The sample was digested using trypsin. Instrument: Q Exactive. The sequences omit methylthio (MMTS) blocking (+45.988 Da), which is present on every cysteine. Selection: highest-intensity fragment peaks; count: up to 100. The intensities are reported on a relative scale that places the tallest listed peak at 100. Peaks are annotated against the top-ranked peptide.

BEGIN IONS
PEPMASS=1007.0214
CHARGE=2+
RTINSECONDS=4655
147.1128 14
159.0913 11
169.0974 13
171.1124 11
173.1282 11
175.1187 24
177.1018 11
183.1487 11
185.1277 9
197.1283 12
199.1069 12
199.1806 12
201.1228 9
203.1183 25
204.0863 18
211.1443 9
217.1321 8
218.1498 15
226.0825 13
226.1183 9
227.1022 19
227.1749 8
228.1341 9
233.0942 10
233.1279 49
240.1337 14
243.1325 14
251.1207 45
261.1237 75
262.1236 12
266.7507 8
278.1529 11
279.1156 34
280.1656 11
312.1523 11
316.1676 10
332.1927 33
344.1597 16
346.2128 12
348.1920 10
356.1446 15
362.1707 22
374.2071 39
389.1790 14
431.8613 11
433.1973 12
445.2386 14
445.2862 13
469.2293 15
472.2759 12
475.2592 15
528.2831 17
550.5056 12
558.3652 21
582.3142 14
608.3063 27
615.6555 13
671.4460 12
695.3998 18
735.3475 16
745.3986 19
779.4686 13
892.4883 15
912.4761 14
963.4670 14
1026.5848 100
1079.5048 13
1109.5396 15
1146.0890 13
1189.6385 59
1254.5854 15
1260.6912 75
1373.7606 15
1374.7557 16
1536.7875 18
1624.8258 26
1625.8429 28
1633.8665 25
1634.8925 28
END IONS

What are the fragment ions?
147.1128 y1; 218.1498 y2; 332.1927 y3; 558.3652 y5; 671.4460 y6; 1026.5848 y9; 1189.6385 y10; 1260.6912 y11; 1373.7606 y12; 1633.8665 y14; 279.1156 b2; 201.1228 y2-NH3; 735.3475 b6-H2O; 251.1207 a2; 344.1597 int(TPY-H2O); 348.1920 int(YIA); 356.1446 int(PEE); 362.1707 int(TPY); 374.2071 int(PYI); 469.2293 int(PEEL); 582.3142 int(PEELL); 608.3063 int(PYIAY); 695.3998 int(PEELLI); 1374.7557 y12 M+1

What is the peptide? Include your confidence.
FMTPYIAYPEELLINAK, probability 99%